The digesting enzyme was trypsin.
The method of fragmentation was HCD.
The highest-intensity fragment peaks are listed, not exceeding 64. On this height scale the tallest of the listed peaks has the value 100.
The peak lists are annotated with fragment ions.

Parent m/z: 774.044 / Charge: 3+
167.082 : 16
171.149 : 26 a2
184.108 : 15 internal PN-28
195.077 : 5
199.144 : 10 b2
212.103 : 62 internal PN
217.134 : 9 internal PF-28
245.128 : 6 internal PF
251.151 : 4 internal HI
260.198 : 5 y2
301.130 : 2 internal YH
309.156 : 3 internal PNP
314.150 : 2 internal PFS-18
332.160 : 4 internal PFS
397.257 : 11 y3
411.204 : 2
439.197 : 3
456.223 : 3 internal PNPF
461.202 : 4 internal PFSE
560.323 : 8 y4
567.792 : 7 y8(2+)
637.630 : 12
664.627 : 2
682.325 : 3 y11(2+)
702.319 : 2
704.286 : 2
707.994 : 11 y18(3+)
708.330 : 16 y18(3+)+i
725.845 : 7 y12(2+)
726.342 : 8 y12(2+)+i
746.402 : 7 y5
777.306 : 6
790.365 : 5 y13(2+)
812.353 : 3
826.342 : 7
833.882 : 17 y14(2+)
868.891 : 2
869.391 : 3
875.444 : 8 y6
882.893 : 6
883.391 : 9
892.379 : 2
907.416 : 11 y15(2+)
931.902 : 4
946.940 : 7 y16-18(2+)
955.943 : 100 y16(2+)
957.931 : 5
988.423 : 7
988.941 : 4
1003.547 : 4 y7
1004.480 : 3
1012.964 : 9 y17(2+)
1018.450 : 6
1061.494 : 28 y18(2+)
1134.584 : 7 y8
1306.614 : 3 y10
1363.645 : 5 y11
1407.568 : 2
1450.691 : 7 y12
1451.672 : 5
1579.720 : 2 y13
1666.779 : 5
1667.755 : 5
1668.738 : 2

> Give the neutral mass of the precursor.
Neutral mass: 2319.110 Da; formula: (m/z − 1.00728) × 3.

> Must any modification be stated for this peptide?
No.

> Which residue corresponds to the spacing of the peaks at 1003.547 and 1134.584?
Gap 131.037: methionine (M), residue mass 131.040.

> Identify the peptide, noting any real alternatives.
VVPNPFSESGGDMKEWYHIK
Certainty: 99%